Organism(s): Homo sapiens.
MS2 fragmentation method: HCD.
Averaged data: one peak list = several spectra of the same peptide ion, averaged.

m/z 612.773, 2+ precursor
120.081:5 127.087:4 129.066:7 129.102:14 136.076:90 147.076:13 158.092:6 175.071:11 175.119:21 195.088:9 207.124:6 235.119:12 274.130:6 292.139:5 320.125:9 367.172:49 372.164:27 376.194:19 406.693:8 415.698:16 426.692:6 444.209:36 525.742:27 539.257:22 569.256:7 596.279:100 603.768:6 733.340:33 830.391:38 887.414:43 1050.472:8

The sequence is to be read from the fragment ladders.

Precursor m/z 612.773, charge 2+, neutral mass 1223.531 Da.

Series: y; read from: C-terminus; start: water plus a proton (19.018):
y1 175.119: +156.101 = R
y 376.194: +201.075 = tentatively N + S, order unknown
y 539.257: +163.063 = Y
y 596.279: +57.022 = G
y 733.340: +137.061 = H
y 830.391: +97.051 = P
y 887.414: +57.023 = G
y 1050.472: +163.058 = Y
Taking the last y ion from MH+ leaves 174.07 = tentatively S + S

Sequence with mass gaps: {174.07}YGPHGY{201.075}R.

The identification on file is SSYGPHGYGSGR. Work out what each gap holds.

174.07 = SS (calculated 174.064)
201.075 = GSG (calculated 201.075)
Its calculated mass is 1223.532 Da, and the precursor gives 1223.531.

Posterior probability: 99%
Fragment annotation:
- y6, 596.279
- Imm-Y, 136.076
- y7(2+), 367.172
- y9, 887.414
- y8, 830.391
- y9(2+), 444.209
- y7, 733.340
- y10(2+), 525.742
- y5, 539.257
- y1, 175.119
- y4, 376.194
- y8(2+), 415.698
- a2, 147.076
- internal PH, 235.119
- b2, 175.071
- b3-H2O, 320.125
- internal HG, 195.088
- y8-H2O(2+), 406.693
- y10, 1050.472
- y11(2+), 569.256
- prec-H2O(2+), 603.768
- y1-NH3, 158.092
- internal PH-CO, 207.124
- internal GPH, 292.139